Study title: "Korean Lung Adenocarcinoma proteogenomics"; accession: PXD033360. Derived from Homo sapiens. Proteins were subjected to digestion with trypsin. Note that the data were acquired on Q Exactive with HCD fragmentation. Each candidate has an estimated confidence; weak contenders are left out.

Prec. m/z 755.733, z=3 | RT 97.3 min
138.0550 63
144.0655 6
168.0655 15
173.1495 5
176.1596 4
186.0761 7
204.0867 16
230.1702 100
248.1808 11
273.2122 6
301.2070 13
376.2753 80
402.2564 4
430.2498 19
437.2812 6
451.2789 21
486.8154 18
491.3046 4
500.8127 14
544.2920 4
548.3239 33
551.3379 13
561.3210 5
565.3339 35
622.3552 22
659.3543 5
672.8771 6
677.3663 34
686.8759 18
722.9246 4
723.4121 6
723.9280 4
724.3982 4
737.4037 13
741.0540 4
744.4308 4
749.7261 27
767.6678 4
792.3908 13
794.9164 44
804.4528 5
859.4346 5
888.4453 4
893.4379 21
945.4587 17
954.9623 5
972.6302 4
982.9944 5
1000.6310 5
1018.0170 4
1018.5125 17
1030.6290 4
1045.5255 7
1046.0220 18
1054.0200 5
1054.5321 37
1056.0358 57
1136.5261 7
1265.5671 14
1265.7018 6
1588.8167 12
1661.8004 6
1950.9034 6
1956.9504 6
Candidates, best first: {"(tmt)-AENK(tmt)VENETDEGDK(tmt)": "99%"}
Chemical formula: C86[13C]12H160N21[15N]3O36
Share of listed intensity explained: 60%
Precursor neutral mass: 2264.177 Da
Marked peaks: 376.2753 (y1), 491.3046 (y2), 548.3239 (y3), 677.3663 (y4), 792.3908 (y5), 893.4379 (y6), 1136.5261 (y8), 1265.5671 (y9), 982.9944 (y13^2+), 301.2070 (b1), 430.2498 (b2), 544.2920 (b3), 451.2789 (b4^2+), 500.8127 (b5^2+), 565.3339 (b6^2+), 622.3552 (b7^2+), 686.8759 (b8^2+), 737.4037 (b9^2+), 1588.8167 (b10), 794.9164 (b10^2+), 859.4346 (b11^2+), 945.4587 (b13^2+), 659.3543 (y4-H2O), 273.2122 (a1), 402.2564 (a2), 749.7261 (prec-H2O^3+), 230.1702 (intact tag)